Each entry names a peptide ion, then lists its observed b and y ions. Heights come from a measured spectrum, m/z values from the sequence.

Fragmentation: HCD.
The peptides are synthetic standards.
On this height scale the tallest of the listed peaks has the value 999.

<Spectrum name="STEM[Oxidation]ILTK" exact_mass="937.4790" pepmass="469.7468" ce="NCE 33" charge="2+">
<mz>248.160 750.407 361.245 621.364 147.113 189.087 474.329 465.165 426.231 851.454 318.130 578.249 375.707</mz>
<intensity>999 979 659 629 619 539 460 150 120 120 90 40 20</intensity>
<ann>"y2" "y6" "y3" "y5" "y1" "b2" "y4" "b4" "y7^2" "y7" "b3" "b5" "y6^2"</ann>
</Spectrum>

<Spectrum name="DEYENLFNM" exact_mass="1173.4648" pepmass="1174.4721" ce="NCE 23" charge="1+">
<mz>764.310 911.378 651.226 638.297 1025.421 537.183 408.140 930.403 411.170 524.254 767.339 245.077 264.101</mz>
<intensity>999 460 220 110 110 70 60 60 40 40 40 20 20</intensity>
<ann>"b6" "b7" "b5" "y5" "b8" "b4" "b3" "y7" "y3" "y4" "y6" "b2" "y2"</ann>
</Spectrum>

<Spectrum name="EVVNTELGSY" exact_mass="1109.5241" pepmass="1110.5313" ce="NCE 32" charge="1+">
<mz>229.118 543.277 672.320 328.187 669.309 269.113 442.230 439.219 326.135 182.081 568.261 842.425 785.404</mz>
<intensity>999 930 597 513 430 416 416 347 208 139 139 125 97</intensity>
<ann>"b2" "b5" "b6" "b3" "y6" "y2" "b4" "y4" "y3" "y1" "y5" "b8" "b7"</ann>
</Spectrum>

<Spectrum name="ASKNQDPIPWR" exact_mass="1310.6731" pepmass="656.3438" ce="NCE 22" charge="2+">
<mz>668.388 644.300 458.251 854.437 577.309 1025.516 783.415 620.825 529.273 911.473 287.171 175.119 401.214 1137.569 361.198 571.335</mz>
<intensity>999 839 490 250 240 190 120 90 80 80 70 60 60 40 20 20</intensity>
<ann>"y5" "b6" "y3" "b8" "y9^2" "y8" "y6" "y10^2" "b5" "y7" "b3" "y1" "b4" "b10" "y2" "y4"</ann>
</Spectrum>

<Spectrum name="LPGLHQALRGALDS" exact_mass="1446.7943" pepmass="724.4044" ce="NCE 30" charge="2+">
<mz>667.862 671.883 534.283 930.500 268.166 619.336 1067.559 802.442 557.828 1237.665 614.370 518.309 211.144 381.250 618.321 731.405 221.077 590.825 646.367 717.404 493.798 830.488 1180.643</mz>
<intensity>999 390 292 292 219 219 219 195 171 146 122 97 73 73 73 73 49 49 49 49 24 24 24</intensity>
<ann>"y13^2" "b13^2" "y10^2" "y9" "b3" "y12^2" "y10" "y8" "b11^2" "y12" "b12^2" "b5" "b2" "b4" "y6" "y7" "y2" "y11^2" "b6" "b7" "b9^2" "b8" "y11"</ann>
</Spectrum>

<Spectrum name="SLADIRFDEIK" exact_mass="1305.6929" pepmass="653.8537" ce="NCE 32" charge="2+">
<mz>1047.510 147.113 260.197 201.123 460.764 918.468 1106.584 1160.595 920.520 553.796 1035.547 387.187 389.239 610.338 272.160 656.373 807.436 651.335 504.266 518.277 524.259 803.441</mz>
<intensity>999 629 539 380 340 340 310 310 230 130 120 100 100 80 50 50 50 40 30 30 30 20</intensity>
<ann>"b9" "y1" "y2" "b2" "y7^2" "b8" "y9" "b10" "y7" "y9^2" "y8" "b4" "y3" "y10^2" "b3" "b6" "y6" "y5" "y4" "y8^2" "b9^2" "b7"</ann>
</Spectrum>